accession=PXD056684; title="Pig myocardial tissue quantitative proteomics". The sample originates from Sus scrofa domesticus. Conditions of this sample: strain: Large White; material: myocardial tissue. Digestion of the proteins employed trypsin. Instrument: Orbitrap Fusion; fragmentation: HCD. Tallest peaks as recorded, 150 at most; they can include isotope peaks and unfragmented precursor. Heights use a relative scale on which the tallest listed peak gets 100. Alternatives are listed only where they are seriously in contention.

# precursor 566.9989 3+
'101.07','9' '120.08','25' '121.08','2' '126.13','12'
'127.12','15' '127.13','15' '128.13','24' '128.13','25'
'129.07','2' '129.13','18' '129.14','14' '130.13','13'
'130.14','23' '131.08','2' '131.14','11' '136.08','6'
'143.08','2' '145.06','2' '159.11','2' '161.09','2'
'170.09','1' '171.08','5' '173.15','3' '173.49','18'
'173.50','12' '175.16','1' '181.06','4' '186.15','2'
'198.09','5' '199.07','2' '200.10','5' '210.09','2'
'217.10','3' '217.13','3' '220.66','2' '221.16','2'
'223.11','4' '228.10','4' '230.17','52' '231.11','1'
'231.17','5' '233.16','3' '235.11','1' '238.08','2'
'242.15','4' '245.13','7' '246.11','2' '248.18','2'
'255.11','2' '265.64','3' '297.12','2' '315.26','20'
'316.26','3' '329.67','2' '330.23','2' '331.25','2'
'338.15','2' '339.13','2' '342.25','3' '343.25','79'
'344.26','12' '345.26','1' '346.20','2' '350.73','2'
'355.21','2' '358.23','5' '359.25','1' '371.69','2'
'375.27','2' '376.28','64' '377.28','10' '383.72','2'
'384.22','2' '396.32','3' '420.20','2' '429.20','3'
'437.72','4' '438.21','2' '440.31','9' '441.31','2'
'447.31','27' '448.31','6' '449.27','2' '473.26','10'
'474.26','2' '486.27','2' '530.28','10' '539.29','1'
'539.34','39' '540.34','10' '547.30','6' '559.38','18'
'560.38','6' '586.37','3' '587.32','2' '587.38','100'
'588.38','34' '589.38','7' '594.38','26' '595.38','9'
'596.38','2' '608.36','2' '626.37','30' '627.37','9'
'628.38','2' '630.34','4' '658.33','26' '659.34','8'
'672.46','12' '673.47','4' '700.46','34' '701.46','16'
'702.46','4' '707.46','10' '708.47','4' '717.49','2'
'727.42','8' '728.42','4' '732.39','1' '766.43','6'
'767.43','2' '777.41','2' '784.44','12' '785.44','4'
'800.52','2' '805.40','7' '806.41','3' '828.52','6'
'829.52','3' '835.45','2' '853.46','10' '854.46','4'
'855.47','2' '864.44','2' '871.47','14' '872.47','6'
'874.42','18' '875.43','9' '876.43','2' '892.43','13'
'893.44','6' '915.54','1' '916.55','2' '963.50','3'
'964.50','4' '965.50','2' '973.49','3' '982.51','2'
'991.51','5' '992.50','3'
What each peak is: 376.28 = y1 +K[+229.1629], 539.34 = y2 +Y, 626.37 = y3 +S, 727.42 = y4 +T, 784.44 = y5 +G, 871.47 = y6 +S, 343.25 = b1 +[+229.1629]-I, 440.31 = b2 +P, 587.38 = b3 +F, 700.46 = b4 +L, 828.52 = b5 +Q, 915.54 = b6 +S, 359.25 = y1-NH3, 608.36 = y3-H2O, 355.21 = y4-H2O(2+), 766.43 = y5-H2O, 383.72 = y5-H2O(2+), 853.46 = y6-H2O, 982.51 = y7-NH3, 315.26 = a1, 559.38 = a3, 672.46 = a4, 800.52 = a5, 145.06 = internal SG, 217.13 = internal PF-CO, 228.10 = internal SGT-H2O, 242.15 = internal LQ, 245.13 = internal PF, 246.11 = internal SGT, 486.27 = internal PFLQ, 101.07 = Imm-Q, 120.08 = Imm-F, 136.08 = Imm-Y, 230.17 = whole tag, 126.13 = reporter, 127.12 = reporter, 127.13 = reporter, 128.13 = reporter, 128.13 = reporter, 129.13 = reporter, 129.14 = reporter, 130.13 = reporter, 130.14 = reporter, 131.14 = reporter, 121.08 = Imm-F+i, 231.17 = whole tag+i, 316.26 = a1+i, 344.26 = b1+i, 345.26 = b1+2i, 377.28 = y1+i, 384.22 = y5-H2O(2+)+i, 441.31 = b2+i, 540.34 = y2+i, 560.38 = a3+i, 588.38 = b3+i, 589.38 = b3+2i, 627.37 = y3+i, 628.38 = y3+2i, 673.47 = a4+i, 701.46 = b4+i, 702.46 = b4+2i, 728.42 = y4+i, 767.43 = y5-H2O+i, 785.44 = y5+i, 829.52 = b5+i, 854.46 = y6-H2O+i, 855.47 = y6-H2O+2i, 872.47 = y6+i
Putative peptide: [+229.1629]-IPFLQSGTSYK[+229.1629]
Match probability: 99%
Modified residues: a TMT 6/10/11-plex tag on the N-terminus and a TMT 6/10/11-plex tag on K11
Precursor mass error: -0.5 ppm
Intensity explained: 70%
Cleavages seen: 10 of 10
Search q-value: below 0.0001
Neutral mass: 1697.975 Da
Stretches of unproven order: none
Likely interfering peptide: [+229.1629]-QDGQFSVLFAK[+229.1629]/3 at m/z 566.66, with 447.31 = y2, 473.26 = b2, 530.28 = b3, 594.38 = y3, 658.33 = b4, 707.46 = y4, 805.40 = b5, 892.43 = b6, 991.51 = b7